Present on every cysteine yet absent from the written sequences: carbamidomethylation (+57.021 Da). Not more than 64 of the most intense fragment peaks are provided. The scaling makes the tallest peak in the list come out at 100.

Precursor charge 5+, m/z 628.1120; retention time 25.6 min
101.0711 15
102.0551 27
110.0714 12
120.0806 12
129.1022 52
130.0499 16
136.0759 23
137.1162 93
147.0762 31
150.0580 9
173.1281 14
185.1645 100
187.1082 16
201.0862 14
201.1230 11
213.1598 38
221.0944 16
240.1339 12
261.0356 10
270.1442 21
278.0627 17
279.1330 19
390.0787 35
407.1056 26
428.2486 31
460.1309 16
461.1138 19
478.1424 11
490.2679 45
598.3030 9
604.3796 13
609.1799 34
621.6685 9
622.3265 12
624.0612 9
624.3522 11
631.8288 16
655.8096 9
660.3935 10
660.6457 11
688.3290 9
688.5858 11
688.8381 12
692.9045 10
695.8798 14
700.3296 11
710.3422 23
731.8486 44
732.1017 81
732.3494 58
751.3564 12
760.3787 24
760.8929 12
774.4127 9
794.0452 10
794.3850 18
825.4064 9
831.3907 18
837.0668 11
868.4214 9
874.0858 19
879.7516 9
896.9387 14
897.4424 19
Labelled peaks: y7++ (490.2679) | y10++ (631.8288) | y11++ (695.8798) | y14++ (868.4214) | y15++ (896.9387) | y15+++ (598.3030) | y19+++ (751.3564) | y20+++ (794.0452) | y22+++ (879.7516) | b2 (213.1598) | y1-H2O (129.1022) | a2 (185.1645) | imm Q (101.0711) | imm E (102.0551) | imm Y (136.0759) | y20+++ 13C (794.3850) | y15++ 13C (897.4424)
Proposed peptides: {"VLSSIEQKSNEEGSEEKGPEVREYREK": "strong"}
Mods: none
Theoretical neutral mass: 3135.5320 Da
Bonds covered: 9 of 26
Protein match: 14-3-3 protein sigma (SFN, P31947)
Location: 61-87
Taxon: Homo sapiens
Precursor neutral mass: 3135.524 Da
Residues the ladder does not order: V1-L2, S3-I5, E6-Q7, S9-E12, S14-E16, G18-E20, V21-K27

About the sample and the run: This sample is of Homo sapiens origin. The sample: material: cell lysate; method: SILAC, Q Exactive; silac pair: MCF-10A vs MCF-7. Protease used: trypsin. Fragmentation was done with HCD.